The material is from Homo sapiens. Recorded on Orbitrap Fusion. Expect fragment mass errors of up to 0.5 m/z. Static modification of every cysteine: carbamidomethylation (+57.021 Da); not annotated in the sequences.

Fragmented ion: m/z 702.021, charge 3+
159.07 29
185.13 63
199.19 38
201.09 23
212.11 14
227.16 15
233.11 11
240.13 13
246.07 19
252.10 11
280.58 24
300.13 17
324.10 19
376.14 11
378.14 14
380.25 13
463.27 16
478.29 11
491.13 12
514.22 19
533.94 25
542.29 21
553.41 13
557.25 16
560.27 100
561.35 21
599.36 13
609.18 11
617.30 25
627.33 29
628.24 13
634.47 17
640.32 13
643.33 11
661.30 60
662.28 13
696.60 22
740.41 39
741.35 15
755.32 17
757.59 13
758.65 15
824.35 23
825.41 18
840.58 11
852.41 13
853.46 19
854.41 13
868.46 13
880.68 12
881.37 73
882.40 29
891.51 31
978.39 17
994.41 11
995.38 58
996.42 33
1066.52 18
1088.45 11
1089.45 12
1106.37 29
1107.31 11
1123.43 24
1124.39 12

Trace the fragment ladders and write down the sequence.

Precursor record: m/z 702.021 | charge 3+ | neutral mass 2103.041 Da.

y series from the C-terminal end, starting value H2O + H+ (19.018):
y? 185.13: +166.11 = an unresolved gap
y? 300.13: +115.00 = D
y? 463.27: +163.14 = Y
y? 560.27: +97.00 = P
y? 661.30: +101.03 = T
y? 824.35: +163.05 = Y
y? 881.37: +57.02 = G
y? 995.38: +114.01 = N
y? 1123.43: +128.05 = K/Q
Step from the final y ion to the whole peptide (MH+): 980.62 = an unresolved gap

Stepping through the b ions from the N-terminus, beginning from a proton (1.007):
b2 227.16: +226.15 = possibly E + P, or L/I + L/I
b4 478.29: +251.13 = possibly H + N
b6 740.41: +262.12 = possibly D + F, or D + M(+15.99), or M + M, or V + Y
b7 853.46: +113.05 = L/I

Across the two ladders, b 853.46 to the complement of y 1123.43: 128.17 = K/Q

So far the sequence reads {226.15}{251.13}{262.12}L(K/Q)(K/Q)NGYTPYD{166.11}, with masses in place of the unread parts. Any L could be I.

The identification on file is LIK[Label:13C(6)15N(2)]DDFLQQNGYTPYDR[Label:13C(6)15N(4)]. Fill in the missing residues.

226.15: LI, 226.168 by calculation
251.13: K[Label:13C(6)15N(2)]D, 251.136 by calculation
262.12: DF, 262.095 by calculation
166.11: R[Label:13C(6)15N(4)], 166.109 by calculation
The peptide's calculated mass is 2103.039 Da.

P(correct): 99%
What each peak is: y1+ at 185.13; a2+ at 199.19; b2+ at 227.16; y4++ at 280.58; y2+ at 300.13; y3+ at 463.27; b4+ at 478.29; y4+ at 560.27; y4+ isotope at 561.35; y5+ at 661.30; y5+ isotope at 662.28; b6+ at 740.41; b6+ isotope at 741.35; y6+ at 824.35; b7+ at 853.46; b7+ isotope at 854.41; y7+ at 881.37; y7+ isotope at 882.40; y8-NH3+ at 978.39; y8+ at 995.38; y8+ isotope at 996.42; y9+ at 1123.43; y9+ isotope at 1124.39